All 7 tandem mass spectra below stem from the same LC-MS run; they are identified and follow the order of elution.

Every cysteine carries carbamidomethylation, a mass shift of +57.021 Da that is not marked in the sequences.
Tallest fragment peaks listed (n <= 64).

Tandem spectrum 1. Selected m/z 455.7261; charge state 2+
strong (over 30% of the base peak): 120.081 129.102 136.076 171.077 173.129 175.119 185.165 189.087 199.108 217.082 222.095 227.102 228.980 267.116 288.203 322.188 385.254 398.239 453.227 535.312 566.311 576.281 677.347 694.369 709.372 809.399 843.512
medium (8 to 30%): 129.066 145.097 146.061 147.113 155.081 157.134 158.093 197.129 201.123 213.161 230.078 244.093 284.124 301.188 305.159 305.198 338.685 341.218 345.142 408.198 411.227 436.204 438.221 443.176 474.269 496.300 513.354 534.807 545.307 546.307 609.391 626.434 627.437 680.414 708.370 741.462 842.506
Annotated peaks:
  453.227 y3
  694.369 y5
  175.119 y1
  566.311 y4
  677.347 y5-NH3
  120.081 immonium F
  217.082 b2
  189.087 a2
  322.188 y2
  809.399 y6
  345.142 b3
  158.093 y1-NH3
  305.159 y2-NH3
  436.204 y3-NH3
Possible identities:
1. TDQIMFR, 99%
Matched intensity: 29%
Bonds covered: 6 of 6
Neutral mass: 909.438 Da
Order not shown by the fragments: none

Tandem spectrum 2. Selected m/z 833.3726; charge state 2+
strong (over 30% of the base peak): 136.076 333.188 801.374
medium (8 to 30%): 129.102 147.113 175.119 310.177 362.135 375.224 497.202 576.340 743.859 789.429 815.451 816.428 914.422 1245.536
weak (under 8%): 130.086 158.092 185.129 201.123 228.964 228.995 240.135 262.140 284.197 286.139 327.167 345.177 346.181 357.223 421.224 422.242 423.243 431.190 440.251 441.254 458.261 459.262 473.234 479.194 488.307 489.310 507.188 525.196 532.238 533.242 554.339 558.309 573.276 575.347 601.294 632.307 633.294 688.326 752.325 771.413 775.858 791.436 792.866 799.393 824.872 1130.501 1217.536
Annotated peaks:
  801.374 precursor-CH4SO^2
  175.119 y1
  743.859 y13-CH4SO^2
  914.422 b8
  1245.536 b11
  688.326 y6-CH4SO
  775.858 y13^2
  752.325 y6
  357.223 y3-CH4SO
  601.294 y5-CH4SO
  421.224 y3
  824.872 precursor-NH3^2
  799.393 b7
  1130.501 b10
  158.092 y1-NH3
  633.294 y10^2
  1217.536 a11
  286.139 b3
Possible identities:
1. DVADRLEDSEDM(ox)VR, 90%
Matched intensity: 33%
Bonds covered: 8 of 13
Neutral mass: 1664.731 Da
Order not shown by the fragments: V2-A3, R5-E7, S9-E10, M12-V13

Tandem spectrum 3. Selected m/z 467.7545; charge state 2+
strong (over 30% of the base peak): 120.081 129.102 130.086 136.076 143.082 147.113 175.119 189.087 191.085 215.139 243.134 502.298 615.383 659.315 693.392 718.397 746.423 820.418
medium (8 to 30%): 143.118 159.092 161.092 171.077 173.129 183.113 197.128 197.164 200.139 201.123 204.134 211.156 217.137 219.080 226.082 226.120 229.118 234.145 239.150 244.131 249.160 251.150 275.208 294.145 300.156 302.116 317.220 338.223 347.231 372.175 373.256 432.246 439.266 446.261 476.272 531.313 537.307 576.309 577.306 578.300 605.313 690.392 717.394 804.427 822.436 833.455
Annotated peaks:
  615.383 y5
  746.423 y6
  502.298 y4
  189.087 b2
  175.119 y1
  161.092 a2
  833.455 y7
  171.077 b2-H2O
  373.256 y3
  302.116 b3-H2O
Possible identities:
1. TSMIEVVR, 99%
Matched intensity: 20%
Bonds covered: 6 of 7
Neutral mass: 933.494 Da
Order not shown by the fragments: none

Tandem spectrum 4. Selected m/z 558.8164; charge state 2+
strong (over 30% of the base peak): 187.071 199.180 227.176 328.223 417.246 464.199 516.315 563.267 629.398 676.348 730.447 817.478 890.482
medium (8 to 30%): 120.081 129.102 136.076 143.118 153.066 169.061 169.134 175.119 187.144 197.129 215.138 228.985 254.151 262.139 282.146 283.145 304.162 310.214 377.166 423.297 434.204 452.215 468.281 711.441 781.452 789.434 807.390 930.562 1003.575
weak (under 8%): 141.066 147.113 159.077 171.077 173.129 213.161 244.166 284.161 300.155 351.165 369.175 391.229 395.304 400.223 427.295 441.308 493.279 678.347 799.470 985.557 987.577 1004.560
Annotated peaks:
  817.478 y7
  516.315 y4
  629.398 y5
  730.447 y6
  417.246 y3
  187.071 b2
  175.119 y1
  169.061 b2-H2O
  304.162 y2
  282.146 b3-H2O
  930.562 y8
  369.175 b4-H2O
  987.577 y9
  400.223 y3-NH3
  300.155 b3
  427.295 internal TIVL
  159.077 a2
  799.470 y7-H2O
Possible identities:
1. EGLSTIVLER, 99%
Matched intensity: 36%
Bonds covered: 9 of 9
Neutral mass: 1115.618 Da
Order not shown by the fragments: none

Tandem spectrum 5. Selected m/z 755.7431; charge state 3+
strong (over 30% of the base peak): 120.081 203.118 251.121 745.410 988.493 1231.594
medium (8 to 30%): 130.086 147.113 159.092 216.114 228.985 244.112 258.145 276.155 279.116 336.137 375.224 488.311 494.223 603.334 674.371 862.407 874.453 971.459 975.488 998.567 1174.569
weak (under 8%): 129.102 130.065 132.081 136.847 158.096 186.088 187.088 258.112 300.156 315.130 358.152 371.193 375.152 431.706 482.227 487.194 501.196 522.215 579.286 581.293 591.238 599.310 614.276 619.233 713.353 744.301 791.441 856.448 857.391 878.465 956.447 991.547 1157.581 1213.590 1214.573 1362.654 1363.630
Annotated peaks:
  147.113 y1
  862.407 b8
  975.488 b9
  130.086 y1-NH3
  991.547 y9
  129.102 y1-H2O
  878.465 y8
  581.293 y5
  482.227 y4
  1157.581 b11-H2O
  431.706 b8^2
  791.441 y7
Possible identities:
1. RYAESSPALVTVISPIVGYDK, 90%
Matched intensity: 9%
Bonds covered: 8 of 20
Neutral mass: 2264.207 Da
Order not shown by the fragments: R1-A8, V10-V12, P15-I16, G18-D20
Apparently also in the isolation window: FMGWNEAADLVEK/2 at m/z 755.36, with y2 276.155, b2 279.116, b3 336.137, y3 375.224, y4 488.311, b4 522.215, y5 603.334, y6 674.371, y7 745.410, y8 874.453, y9 988.493, y10 1174.569, y11 1231.594

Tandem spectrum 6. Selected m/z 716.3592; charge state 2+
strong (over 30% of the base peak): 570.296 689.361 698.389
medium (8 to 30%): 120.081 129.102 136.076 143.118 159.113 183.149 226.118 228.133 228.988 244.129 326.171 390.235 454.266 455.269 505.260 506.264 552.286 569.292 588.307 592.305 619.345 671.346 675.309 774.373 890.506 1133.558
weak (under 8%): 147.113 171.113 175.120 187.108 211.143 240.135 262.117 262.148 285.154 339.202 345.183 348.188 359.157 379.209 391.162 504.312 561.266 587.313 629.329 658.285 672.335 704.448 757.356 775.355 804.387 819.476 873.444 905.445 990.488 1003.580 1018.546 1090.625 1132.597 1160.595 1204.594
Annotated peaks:
  129.102 y1-H2O
  1133.558 y9
  228.133 b3
  147.113 y1
  345.183 y3-H2O
  905.445 y7
  1204.594 y10
Possible identities:
1. GGLADLLQDWSEK, 90%
Matched intensity: 9%
Bonds covered: 4 of 12
Neutral mass: 1430.704 Da
Order not shown by the fragments: G1-L3, D5-L6, L7-E12

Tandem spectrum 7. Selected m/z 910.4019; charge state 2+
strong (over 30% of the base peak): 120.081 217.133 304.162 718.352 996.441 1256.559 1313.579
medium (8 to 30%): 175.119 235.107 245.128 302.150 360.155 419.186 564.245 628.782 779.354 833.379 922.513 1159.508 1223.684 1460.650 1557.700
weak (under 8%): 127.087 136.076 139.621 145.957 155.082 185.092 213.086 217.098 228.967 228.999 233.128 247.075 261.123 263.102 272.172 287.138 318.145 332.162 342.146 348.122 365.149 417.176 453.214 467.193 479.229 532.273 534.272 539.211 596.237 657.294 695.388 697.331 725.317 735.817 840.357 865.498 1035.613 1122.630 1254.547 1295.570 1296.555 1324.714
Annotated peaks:
  1313.579 y10
  1256.559 y9
  217.133 internal PF-CO
  304.162 y2
  718.352 y5
  996.441 y7
  120.081 immonium F
  1460.650 y11
  833.379 y6
  245.128 internal PF
  302.150 internal PFG
  1159.508 y8
  175.119 y1
  779.354 y12^2
  628.782 y9^2
  1557.700 y12
  360.155 b3
  564.245 b5
  419.186 y3
  235.107 a2
  233.128 internal PY-CO
  155.082 internal GP
  318.145 internal GPY
  263.102 b2
  532.273 y4
  261.123 internal PY
  136.076 immonium Y
  127.087 internal GP-CO
  657.294 y10^2
  213.086 internal DP
  417.176 internal DPFG
  539.211 internal PYYD
  185.092 internal DP-CO
  1295.570 y10-H2O
  342.146 b3-H2O
  1296.555 y10-NH3
  332.162 a3
  287.138 y2-NH3
Possible identities:
1. FDPFGPYYDWIDER, 99%
Matched intensity: 86%
Bonds covered: 12 of 13
Neutral mass: 1818.789 Da
Order not shown by the fragments: F1-D2

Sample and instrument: Protease for the digest: trypsin. Which instrument and fragmentation? Orbitrap Exploris 480 and HCD.